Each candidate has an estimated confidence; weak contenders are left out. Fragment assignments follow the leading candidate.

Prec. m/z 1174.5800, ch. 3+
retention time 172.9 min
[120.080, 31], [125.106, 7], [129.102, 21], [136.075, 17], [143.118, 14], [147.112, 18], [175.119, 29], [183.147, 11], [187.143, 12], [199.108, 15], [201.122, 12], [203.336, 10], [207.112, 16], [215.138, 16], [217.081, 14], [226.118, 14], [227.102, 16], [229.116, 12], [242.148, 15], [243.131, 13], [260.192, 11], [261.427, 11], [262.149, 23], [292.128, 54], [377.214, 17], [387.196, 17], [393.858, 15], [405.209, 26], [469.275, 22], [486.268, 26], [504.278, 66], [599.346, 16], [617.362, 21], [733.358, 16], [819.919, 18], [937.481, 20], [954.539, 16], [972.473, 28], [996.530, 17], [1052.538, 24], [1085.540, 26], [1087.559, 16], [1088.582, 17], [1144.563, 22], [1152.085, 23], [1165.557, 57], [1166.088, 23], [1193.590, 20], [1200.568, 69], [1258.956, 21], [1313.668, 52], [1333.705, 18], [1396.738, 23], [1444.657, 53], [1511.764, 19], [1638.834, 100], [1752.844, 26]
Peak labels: [(120.08, "immonium F"), (136.08, "immonium Y"), (175.12, "y1"), (187.14, "int. IT-CO"), (199.11, "int. PE-CO"), (201.12, "int. SI"), (207.11, "a2"), (215.14, "int. IT"), (227.10, "int. PE"), (229.12, "int. EV"), (242.15, "int. IQ"), (262.15, "y2"), (292.13, "b3"), (377.21, "a4"), (387.20, "b4-H2O"), (405.21, "b4"), (469.28, "int. VIQQ"), (486.27, "b5-H2O"), (504.28, "b5"), (599.35, "b6-H2O"), (617.36, "b6"), (819.92, "y14++"), (954.54, "b9-H2O"), (972.47, "y8"), (1085.54, "y9"), (1144.56, "y20++"), (1200.57, "y10"), (1313.67, "y11"), (1444.66, "y25-NH3++"), (1638.83, "y14"), (1752.84, "y15")]
First choice: SFGLVIQQVFDN(+0.98)GSIYNPEVLDITEETLHSR
Assignment confidence: likely, 80%
Other candidates: SFGLVIQQVFDNGSIYN(+0.98)PEVLDITEETLHSR [long shot, 10%]
Organism: Homo sapiens; Measured neutral mass: 3520.718 Da

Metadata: The sample material stems from Homo sapiens. Recorded for this sample: run type: fraction series; strain: HEK293; material: cells; dose: 1 mg peptide; fraction: 01. Fragmented by HCD.